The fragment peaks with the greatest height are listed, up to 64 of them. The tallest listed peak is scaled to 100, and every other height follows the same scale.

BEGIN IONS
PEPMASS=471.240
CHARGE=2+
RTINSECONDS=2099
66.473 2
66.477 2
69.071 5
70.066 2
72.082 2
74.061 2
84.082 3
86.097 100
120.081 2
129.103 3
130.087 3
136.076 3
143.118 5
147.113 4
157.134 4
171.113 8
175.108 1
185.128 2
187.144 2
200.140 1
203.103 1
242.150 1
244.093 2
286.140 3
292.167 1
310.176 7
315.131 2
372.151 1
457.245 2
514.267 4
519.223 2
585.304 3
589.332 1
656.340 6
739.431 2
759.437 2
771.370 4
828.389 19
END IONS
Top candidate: IGDAAGFYK
ID confidence: 99%
Modifications: none; Explained intensity: 85%; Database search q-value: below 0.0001; Protein's organism: Paracoccus denitrificans; Precursor neutral mass: 940.465 Da; Residues whose order the peaks leave open: none
Explained peaks: 84.08 -> immonium K-NH3, 86.10 -> immonium L/I, 120.08 -> immonium F, 129.10 -> y_1-H2O, 130.09 -> y_1-NH3, 136.08 -> immonium Y, 143.12 -> a_2, 147.11 -> y_1, 171.11 -> b_2, 244.09 -> internal GDA, 286.14 -> b_3, 292.17 -> y_2-H2O, 310.18 -> y_2, 315.13 -> internal GDAA, 457.25 -> y_3, 514.27 -> y_4, 585.30 -> y_5, 656.34 -> y_6, 771.37 -> y_7, 828.39 -> y_8

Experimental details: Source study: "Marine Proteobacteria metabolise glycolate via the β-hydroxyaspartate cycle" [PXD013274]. Origin (species): Paracoccus denitrificans PD1222. Peptides were generated by digestion with trypsin. Instrument = Q Exactive.